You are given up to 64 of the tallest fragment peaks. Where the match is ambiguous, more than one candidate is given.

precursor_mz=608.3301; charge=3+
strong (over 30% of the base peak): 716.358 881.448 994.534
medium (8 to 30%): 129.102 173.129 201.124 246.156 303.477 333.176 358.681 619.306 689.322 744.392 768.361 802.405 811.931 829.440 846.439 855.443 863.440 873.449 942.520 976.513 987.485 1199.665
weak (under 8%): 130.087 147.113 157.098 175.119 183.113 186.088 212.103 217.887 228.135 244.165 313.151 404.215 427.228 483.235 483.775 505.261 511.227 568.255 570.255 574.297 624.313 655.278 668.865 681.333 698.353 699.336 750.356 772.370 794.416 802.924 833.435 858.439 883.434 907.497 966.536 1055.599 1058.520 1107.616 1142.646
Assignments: y1-H2O 129.102, y1-NH3 130.087, y1 147.113, a2 173.129, b2-H2O 183.113, b2 201.124, internal PN 212.103, internal PNT 313.151, y3 333.176, y7++ 358.681, y4 404.215, y5 505.261, internal PNTAGE 570.255, y6 619.306, b7 624.313, y13++ 668.865, b8 681.333, y7-H2O 698.353, y7-NH3 699.336, y7 716.358, b9-H2O 750.356, b9 768.361, y17-H2O++ 802.924, y17++ 811.931, y8 829.440, y18-H2O++ 846.439, y18++ 855.443, b10-H2O 863.440, b10 881.448, y9 942.520, a11 966.536, b11-H2O 976.513, b11 994.534, y10 1055.599, b12 1107.616, y11 1142.646, y12 1199.665
Best match: ISGTAGHGSLLLPNTAGEK (almost certain)
Mods: none
Calculated monoisotopic mass: 1821.9585 Da
Mass error: +5.5 ppm
Bond coverage: 14 of 18
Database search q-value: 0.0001
Observed mass: 1821.968 Da

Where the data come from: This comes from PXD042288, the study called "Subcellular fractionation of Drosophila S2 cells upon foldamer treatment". Organism(s): Drosophila melanogaster. The study examines how synthetic foldamers that mimic double-stranded DNA affect the chromatin-bound proteome, with a focus on interference with the origin recognition complex. Drosophila cells were grown with 10 µM foldamer or without foldamer for 48 h, then separated into subcellular fractions for proteomic comparison. Cells were separated with a subcellular protein fractionation kit with an adapted MNase step, then digested by iST with SP3. Peptides were run on nanoLC C18 with a 50-min gradient and DDA on a Q Exactive HF or Orbitrap Exploris 480. Sample conditions: material: cultured cells; medium: Schneider's Drosophila medium; time: 48 h. Protein digestion was performed with trypsin. Fragmentation by HCD; spectra measured on Q Exactive HF.